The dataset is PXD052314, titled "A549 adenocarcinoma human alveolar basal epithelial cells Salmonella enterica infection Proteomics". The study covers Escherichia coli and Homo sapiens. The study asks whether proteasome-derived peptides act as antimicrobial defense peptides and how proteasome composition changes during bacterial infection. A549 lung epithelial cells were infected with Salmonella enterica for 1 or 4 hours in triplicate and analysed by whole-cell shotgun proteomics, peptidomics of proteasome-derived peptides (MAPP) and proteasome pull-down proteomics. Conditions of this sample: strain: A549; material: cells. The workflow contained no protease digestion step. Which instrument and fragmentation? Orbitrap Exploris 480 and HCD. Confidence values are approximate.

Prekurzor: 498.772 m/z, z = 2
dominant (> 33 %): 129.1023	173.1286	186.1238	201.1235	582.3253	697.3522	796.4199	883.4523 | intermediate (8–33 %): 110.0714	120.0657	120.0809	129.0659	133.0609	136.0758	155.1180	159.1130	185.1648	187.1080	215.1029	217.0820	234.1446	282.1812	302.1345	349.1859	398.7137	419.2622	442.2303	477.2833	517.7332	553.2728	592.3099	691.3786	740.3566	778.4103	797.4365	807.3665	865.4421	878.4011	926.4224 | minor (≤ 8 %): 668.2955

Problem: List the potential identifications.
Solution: LSVDYGKKS (99%)

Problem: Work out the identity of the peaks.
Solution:
| m/z | ion |
|---|---|
| 136.0758 | imm Y |
| 159.1130 | internal SV-CO |
| 173.1286 | a2 |
| 186.1238 | internal GK |
| 187.1080 | internal SV |
| 201.1235 | b2 |
| 215.1029 | internal VD |
| 234.1446 | y2 |
| 282.1812 | b3-H2O |
| 302.1345 | internal SVD |
| 349.1859 | internal YGK |
| 398.7137 | y7 2+ |
| 419.2622 | y4 |
| 442.2303 | y8 2+ |
| 477.2833 | internal YGKK |
| 582.3253 | y5 |
| 697.3522 | y6 |
| 778.4103 | y7-H2O |
| 796.4199 | y7 |
| 865.4421 | y8-H2O |
| 883.4523 | y8 |